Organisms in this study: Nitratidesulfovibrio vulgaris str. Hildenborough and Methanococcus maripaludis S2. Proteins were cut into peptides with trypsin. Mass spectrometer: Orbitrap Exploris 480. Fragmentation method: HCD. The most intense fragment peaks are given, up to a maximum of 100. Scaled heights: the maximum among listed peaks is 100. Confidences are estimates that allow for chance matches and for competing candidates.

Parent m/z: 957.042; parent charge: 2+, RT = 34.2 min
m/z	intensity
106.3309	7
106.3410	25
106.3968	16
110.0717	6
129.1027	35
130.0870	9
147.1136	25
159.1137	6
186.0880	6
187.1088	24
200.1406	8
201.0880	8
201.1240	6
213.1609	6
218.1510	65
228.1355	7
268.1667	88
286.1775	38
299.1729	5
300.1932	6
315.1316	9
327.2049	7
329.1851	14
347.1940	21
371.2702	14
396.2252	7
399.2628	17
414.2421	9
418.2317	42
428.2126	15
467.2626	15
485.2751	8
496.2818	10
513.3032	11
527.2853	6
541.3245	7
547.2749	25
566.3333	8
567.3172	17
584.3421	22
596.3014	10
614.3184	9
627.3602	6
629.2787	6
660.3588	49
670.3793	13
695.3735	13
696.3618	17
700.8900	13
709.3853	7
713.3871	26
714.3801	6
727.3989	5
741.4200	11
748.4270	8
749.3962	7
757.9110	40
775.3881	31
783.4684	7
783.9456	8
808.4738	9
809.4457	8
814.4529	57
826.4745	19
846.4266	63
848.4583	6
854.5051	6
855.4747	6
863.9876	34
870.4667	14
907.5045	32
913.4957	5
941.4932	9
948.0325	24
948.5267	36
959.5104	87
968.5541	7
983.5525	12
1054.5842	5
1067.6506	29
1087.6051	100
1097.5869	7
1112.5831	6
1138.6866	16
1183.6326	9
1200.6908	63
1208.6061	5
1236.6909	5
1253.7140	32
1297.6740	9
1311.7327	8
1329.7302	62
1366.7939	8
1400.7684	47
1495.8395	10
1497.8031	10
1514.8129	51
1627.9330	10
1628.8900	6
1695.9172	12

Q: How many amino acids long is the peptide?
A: 18 residues.

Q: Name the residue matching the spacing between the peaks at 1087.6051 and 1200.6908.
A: The separation is 113.0857, consistent with leucine or isoleucine (L/I) at residue mass 113.0841.

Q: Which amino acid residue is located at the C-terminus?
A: Lysine [K].

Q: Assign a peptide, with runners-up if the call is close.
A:
1. VSVLNAEIKLADIEAEAK, probability 99%

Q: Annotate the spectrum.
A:
y10 1087.6051
b3-H2O 268.1667
y9 959.5104
y2 218.1510
y11 1200.6908
y8 846.4266
y12 1329.7302
y15²⁺ 814.4529
y14 1514.8129
y6 660.3588
y13 1400.7684
y4 418.2317
y14²⁺ 757.9110
b3 286.1775
precursor-NH3²⁺ 948.5267
y1-H2O 129.1027
y16²⁺ 863.9876
b12 1253.7140
y17²⁺ 907.5045
y7 775.3881
b10 1067.6506
b7 713.3871
y5 547.2749
y1 147.1136
b2 187.1088
precursor-H2O²⁺ 948.0325
b6 584.3421
y3 347.1940
b8 826.4745
b4 399.2628
b7-NH3 696.3618
b6-NH3 567.3172
b11 1138.6866
int LNAE 428.2126
y3-H2O 329.1851
a4 371.2702
y13²⁺ 700.8900
b7-H2O 695.3735
b16 1695.9172
b5 513.3032
b5-NH3 496.2818
b14 1495.8395
y9-H2O 941.4932
int NAE 315.1316
y1-NH3 130.0870
b8-NH3 809.4457
b6-H2O 566.3333
int AE 201.0880
y2-H2O 200.1406
b14²⁺ 748.4270
b15²⁺ 783.9456
b13 1366.7939
y12-H2O 1311.7327
int LN 228.1355
int VLN 327.2049
y14-NH3²⁺ 749.3962
b12²⁺ 627.3602
int SVL 300.1932
int VL 213.1609
int NA 186.0880
b16²⁺ 848.4583
y16-NH3²⁺ 855.4747
a2 159.1137
y2-NH3 201.1240
b12-NH3 1236.6909
int LNA 299.1729

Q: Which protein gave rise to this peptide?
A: S-layer protein (slp, Q6M088, Methanococcus maripaludis), residues 468 to 485.

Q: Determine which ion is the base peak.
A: The signal at m/z 1087.6051 is annotated y10: the last 10 residues (KLADIEAEAK), charge 1+.